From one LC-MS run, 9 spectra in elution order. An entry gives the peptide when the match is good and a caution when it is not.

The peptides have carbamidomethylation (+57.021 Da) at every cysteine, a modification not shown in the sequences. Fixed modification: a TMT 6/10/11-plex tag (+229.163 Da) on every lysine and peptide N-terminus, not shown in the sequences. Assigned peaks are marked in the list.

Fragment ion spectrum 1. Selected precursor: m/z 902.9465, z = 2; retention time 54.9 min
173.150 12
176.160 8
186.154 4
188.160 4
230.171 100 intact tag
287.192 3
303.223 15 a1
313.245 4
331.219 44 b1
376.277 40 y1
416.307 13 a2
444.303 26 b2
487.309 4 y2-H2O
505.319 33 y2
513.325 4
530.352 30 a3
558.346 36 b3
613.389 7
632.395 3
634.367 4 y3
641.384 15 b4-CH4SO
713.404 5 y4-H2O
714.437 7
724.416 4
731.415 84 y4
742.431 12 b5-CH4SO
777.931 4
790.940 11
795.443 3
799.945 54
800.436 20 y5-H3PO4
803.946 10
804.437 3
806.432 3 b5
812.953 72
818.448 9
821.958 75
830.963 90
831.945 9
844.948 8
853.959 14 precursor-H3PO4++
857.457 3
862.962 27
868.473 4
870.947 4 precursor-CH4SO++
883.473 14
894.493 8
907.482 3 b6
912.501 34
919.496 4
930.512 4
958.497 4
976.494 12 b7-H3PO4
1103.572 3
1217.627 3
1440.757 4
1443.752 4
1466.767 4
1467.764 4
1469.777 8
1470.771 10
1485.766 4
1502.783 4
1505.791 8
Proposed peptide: TLNM[+15.9949]TTS[+79.9663]PEEK - 85%; TLNM[+15.9949]T[+79.9663]TSPEEK - 5%; TLNM[+15.9949]TT[+79.9663]SPEEK - 5%
PTMs: oxidation on M4 and phosphorylation on S7; Protein: GMP synthase [glutamine-hydrolyzing] (Gmps, Q3THK7)

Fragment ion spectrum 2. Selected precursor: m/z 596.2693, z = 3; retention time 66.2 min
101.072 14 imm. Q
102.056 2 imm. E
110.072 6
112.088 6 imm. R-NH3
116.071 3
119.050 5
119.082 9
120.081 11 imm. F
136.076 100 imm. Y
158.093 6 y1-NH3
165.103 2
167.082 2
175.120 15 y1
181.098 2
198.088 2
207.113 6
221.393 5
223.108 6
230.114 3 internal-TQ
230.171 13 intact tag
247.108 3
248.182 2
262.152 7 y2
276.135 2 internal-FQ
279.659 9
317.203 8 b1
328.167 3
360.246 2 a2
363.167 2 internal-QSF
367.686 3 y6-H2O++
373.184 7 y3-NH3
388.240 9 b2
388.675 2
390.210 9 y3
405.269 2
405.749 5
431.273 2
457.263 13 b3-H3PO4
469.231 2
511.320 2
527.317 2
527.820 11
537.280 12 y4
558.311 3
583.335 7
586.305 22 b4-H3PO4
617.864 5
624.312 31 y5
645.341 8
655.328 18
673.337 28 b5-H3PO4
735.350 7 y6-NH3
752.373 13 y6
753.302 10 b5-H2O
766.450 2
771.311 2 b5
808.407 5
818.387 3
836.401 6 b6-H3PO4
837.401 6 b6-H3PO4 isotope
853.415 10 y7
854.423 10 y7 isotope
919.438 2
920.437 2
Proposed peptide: SAS[+79.9663]ESYTQSFQSR - 98%
PTMs: phosphorylation on S3; Protein: Phosphatidylinositol 4-kinase type 2-alpha (Pi4k2a, Q2TBE6)

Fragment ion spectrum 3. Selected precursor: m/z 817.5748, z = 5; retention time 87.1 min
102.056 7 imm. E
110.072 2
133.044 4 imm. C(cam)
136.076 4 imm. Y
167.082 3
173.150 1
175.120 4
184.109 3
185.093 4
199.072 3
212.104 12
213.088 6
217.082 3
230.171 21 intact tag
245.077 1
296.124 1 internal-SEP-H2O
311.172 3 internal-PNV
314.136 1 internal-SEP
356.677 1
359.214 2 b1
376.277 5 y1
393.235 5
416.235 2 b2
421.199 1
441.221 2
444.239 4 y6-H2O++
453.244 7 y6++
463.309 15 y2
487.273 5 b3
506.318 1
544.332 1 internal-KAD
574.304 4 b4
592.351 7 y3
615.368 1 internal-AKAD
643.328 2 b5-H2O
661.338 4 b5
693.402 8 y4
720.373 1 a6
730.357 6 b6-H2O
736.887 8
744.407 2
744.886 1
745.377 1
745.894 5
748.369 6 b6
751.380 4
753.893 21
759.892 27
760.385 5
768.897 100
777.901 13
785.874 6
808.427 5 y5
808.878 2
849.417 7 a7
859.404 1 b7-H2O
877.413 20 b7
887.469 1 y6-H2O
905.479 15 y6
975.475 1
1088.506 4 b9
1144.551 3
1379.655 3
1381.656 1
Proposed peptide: EGASSSEPNVS[+79.9663]DYNSDNAAKADEACAPDTESK - 40%; EGASSSEPNVSDYNS[+79.9663]DNAAKADEACAPDTESK - 35%; EGASSSEPNVSDY[+79.9663]NSDNAAKADEACAPDTESK - 10%
Protein: Diacylglycerol kinase gamma (Dgkg, Q91WG7)

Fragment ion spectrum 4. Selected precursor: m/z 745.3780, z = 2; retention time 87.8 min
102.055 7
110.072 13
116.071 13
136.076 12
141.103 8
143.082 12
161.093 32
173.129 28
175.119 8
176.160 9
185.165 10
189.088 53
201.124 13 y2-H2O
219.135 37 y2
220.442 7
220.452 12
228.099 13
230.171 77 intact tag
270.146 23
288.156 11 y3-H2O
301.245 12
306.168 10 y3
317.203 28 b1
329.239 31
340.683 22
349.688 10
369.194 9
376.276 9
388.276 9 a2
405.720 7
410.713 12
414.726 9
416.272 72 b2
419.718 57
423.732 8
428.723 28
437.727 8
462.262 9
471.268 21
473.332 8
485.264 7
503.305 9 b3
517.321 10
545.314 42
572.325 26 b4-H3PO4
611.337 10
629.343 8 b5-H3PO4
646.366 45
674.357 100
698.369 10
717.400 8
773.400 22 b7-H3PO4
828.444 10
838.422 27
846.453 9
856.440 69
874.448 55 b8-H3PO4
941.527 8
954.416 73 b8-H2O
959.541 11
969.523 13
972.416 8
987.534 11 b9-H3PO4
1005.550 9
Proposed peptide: SVSS[+79.9663]GSGTLVSTV - 55%; SVSSGS[+79.9663]GTLVSTV - 45%

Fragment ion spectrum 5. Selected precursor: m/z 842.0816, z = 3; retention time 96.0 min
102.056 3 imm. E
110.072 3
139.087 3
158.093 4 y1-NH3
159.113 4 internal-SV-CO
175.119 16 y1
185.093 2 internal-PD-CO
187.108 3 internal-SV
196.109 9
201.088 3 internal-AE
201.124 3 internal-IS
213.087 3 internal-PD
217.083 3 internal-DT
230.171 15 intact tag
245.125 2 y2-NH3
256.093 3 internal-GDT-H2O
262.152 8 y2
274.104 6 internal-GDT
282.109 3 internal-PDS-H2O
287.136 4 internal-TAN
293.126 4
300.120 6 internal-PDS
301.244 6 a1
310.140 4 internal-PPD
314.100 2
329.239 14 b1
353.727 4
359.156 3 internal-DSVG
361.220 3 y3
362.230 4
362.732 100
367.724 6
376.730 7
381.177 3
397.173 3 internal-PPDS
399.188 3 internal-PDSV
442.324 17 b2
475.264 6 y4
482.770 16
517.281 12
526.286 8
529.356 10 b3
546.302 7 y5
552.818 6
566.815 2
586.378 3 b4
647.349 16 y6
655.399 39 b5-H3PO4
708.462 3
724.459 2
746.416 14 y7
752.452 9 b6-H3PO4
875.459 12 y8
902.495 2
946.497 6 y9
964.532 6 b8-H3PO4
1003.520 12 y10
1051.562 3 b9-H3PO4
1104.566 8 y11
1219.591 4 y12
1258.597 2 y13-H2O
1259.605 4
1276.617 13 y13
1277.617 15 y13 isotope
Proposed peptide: VISGS[+79.9663]PPDSVGDTGAEVTANVSR - 99%
PTMs: phosphorylation on S5; Protein: Synemin (Synm, Q70IV5)

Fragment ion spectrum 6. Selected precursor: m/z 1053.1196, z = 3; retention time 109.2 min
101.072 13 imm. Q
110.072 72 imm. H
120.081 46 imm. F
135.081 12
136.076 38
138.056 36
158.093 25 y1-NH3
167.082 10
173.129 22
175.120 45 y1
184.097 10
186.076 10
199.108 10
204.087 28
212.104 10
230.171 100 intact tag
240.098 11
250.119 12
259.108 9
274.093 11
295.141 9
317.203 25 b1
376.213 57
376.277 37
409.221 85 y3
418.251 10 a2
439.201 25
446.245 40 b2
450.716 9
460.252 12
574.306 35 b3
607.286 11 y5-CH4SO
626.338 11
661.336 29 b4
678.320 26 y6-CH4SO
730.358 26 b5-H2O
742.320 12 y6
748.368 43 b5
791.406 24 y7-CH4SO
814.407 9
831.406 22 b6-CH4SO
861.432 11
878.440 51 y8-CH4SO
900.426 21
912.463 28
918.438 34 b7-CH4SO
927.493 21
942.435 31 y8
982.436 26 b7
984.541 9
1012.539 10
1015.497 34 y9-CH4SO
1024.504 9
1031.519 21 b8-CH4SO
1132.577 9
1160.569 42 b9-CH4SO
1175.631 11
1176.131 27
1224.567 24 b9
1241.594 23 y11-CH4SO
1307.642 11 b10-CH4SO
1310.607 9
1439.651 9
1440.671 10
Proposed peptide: SEQSSM[+15.9949]SIEFGQES[+79.9663]PEHSLAM[+15.9949]DFSR - 85%
PTMs: oxidation on M6, phosphorylation on S14 and oxidation on M21; Protein: Microtubule-associated protein 1B (Map1b, P14873)

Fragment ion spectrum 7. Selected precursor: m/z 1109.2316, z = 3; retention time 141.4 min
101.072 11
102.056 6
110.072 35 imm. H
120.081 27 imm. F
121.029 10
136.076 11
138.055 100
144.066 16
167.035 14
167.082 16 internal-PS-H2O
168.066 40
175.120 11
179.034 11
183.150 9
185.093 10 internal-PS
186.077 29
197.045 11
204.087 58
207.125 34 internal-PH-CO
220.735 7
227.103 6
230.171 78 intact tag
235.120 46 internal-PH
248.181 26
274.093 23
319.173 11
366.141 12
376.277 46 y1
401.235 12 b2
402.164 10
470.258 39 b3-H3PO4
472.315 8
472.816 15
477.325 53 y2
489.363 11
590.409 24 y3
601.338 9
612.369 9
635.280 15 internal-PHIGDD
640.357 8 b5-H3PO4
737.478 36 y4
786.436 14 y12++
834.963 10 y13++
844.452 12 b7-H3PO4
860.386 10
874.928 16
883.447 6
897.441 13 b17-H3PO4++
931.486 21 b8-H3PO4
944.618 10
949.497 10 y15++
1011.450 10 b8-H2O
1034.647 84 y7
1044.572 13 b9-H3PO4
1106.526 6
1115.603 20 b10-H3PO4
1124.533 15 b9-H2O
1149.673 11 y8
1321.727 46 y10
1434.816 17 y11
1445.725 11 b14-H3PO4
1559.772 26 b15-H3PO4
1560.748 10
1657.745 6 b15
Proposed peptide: GNS[+79.9663]GLGFSIAGGTDNPHIGDDPSIFITK - 99%
PTMs: phosphorylation on S3

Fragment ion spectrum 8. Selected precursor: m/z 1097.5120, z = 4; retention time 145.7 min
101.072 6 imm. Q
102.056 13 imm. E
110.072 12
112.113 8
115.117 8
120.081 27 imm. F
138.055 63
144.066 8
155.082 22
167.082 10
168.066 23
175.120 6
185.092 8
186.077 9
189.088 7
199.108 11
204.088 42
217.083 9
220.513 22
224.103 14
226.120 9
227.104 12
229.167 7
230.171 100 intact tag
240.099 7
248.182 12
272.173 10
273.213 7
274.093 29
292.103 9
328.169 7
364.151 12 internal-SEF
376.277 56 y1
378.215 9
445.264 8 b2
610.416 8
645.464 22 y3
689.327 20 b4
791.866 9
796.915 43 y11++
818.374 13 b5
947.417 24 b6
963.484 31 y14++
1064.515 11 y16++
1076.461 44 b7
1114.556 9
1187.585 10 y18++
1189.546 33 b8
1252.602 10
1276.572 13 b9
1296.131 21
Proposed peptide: SQEDEEEISTS[+79.9663]PGVSEFVSDAFDTCSLNQEDLRK - 70%; SQEDEEEISTSPGVS[+79.9663]EFVSDAFDTCSLNQEDLRK - 10%; SQEDEEEIST[+79.9663]SPGVSEFVSDAFDTCSLNQEDLRK - 5%
Protein: Synapse-associated protein 1 (Syap1, Q9D5V6)

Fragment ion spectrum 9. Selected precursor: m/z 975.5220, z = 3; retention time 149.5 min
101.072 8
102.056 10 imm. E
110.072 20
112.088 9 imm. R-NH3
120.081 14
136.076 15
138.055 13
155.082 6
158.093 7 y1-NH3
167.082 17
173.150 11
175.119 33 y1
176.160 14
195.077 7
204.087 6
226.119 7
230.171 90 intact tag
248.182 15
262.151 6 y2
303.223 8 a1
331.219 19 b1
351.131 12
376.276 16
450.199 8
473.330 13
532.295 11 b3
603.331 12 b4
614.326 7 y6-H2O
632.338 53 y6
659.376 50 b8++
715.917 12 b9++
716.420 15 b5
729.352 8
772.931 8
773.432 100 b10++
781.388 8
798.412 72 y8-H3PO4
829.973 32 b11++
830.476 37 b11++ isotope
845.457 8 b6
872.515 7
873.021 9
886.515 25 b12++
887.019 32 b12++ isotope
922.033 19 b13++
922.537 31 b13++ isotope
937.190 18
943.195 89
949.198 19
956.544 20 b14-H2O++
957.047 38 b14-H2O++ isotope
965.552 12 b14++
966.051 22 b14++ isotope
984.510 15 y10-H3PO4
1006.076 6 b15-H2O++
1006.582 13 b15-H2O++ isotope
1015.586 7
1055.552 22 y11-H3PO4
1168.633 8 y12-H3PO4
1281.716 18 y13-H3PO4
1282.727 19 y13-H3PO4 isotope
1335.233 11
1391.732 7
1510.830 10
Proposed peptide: TSNALEKDLDLLASVPS[+79.9663]PSSVSR - 98%
PTMs: phosphorylation on S17; Protein: Stromal membrane-associated protein 2 (Smap2, Q7TN29)

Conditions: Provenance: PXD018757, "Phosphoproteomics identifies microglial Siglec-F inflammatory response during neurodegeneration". Material from Mus musculus was analysed. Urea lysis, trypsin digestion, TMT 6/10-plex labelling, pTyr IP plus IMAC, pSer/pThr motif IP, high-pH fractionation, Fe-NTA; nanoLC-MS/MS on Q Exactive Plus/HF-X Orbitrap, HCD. The sample: method: TMT labelled, phosphopeptide enrichment, LC-MS/MS. Digestion enzyme: trypsin. Fragmentation: HCD.